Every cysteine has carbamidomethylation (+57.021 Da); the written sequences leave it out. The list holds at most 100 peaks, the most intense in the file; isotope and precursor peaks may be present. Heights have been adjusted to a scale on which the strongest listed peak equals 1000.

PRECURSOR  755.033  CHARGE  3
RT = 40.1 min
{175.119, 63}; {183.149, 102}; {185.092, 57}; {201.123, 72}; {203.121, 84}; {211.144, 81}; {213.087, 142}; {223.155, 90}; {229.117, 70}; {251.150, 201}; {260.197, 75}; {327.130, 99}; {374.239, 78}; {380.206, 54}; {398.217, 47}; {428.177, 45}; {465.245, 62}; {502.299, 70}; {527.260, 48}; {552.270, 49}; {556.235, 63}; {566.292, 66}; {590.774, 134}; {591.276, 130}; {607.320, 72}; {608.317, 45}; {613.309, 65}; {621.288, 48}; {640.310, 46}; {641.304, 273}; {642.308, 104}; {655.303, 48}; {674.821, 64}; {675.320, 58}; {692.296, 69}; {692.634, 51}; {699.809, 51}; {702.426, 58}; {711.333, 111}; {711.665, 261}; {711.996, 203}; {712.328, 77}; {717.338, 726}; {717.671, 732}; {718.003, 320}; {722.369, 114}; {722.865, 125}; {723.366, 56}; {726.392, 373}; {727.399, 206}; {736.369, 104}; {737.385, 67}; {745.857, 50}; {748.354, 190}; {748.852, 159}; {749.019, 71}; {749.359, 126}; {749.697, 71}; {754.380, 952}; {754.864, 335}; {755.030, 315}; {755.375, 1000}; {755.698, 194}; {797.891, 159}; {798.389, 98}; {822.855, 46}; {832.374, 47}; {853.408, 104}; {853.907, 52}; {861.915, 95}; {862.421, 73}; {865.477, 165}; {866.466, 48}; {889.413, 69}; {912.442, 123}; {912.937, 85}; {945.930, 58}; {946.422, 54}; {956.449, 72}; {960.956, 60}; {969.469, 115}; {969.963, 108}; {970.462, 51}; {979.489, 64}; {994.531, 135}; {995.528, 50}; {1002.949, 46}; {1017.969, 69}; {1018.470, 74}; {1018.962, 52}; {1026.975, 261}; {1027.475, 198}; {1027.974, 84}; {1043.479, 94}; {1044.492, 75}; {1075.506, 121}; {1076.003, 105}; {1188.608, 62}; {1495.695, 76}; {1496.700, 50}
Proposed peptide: LPDNTQVFCGHEYTVQNLK (0.99)
Elemental formula: C99H151N27O32S
Share of listed intensity explained: 45%
Cleavages seen: 15 of 18
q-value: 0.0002
From protein: hydroxyacylglutathione hydrolase (PSYICH_LOCUS1822, A0A9P0CLF1)
Residues: 208-226
Organism: Psylliodes chrysocephalus
Fragment assignments: 260.20 y(2) | 374.24 y(3) | 502.30 y(4) | 865.48 y(7) | 994.53 y(8) | 566.29 y(9)^2+ | 1188.61 y(10) | 674.82 y(11)^2+ | 1495.70 y(12) | 748.35 y(12)^2+ | 797.89 y(13)^2+ | 861.92 y(14)^2+ | 912.44 y(15)^2+ | 969.47 y(16)^2+ | 1026.98 y(17)^2+ | 717.34 y(18)^3+ | 211.14 b(2) | 699.81 b(12)^2+ | 853.41 y(14)-NH3^2+ | 960.96 y(16)-NH3^2+ | 1017.97 y(17)-H2O^2+ | 822.86 b(14)-H2O^2+ | 183.15 a(2) | 749.02 precursor-H2O^3+ | 755.03 precursor^3+ | 327.13 PDN internal | 428.18 PDNT internal | 556.24 PDNTQ internal | 655.30 PDNTQV internal | 675.32 y(11)^2+ iso1 | 717.67 y(18)^3+ iso1 | 718.00 y(18)^3+ iso2 | 748.85 y(12)^2+ iso1 | 749.36 precursor-H2O^3+ iso1 | 749.70 precursor-H2O^3+ iso2 | 798.39 y(13)^2+ iso1 | 853.91 y(14)-NH3^2+ iso1 | 862.42 y(14)^2+ iso1 | 912.94 y(15)^2+ iso1 | 969.96 y(16)^2+ iso1 | 970.46 y(16)^2+ iso2 | 995.53 y(8) iso1 | 1018.47 y(17)-H2O^2+ iso1 | 1027.48 y(17)^2+ iso1 | 1027.97 y(17)^2+ iso2 | 1496.70 y(12) iso1

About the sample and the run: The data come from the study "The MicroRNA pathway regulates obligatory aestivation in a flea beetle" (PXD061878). The sample originates from Psylliodes chrysocephalus. The sample: material: whole body, adult females (pool of 4). Proteolysis was carried out with trypsin. For these measurements the instrument was Q Exactive and fragmentation was done by HCD.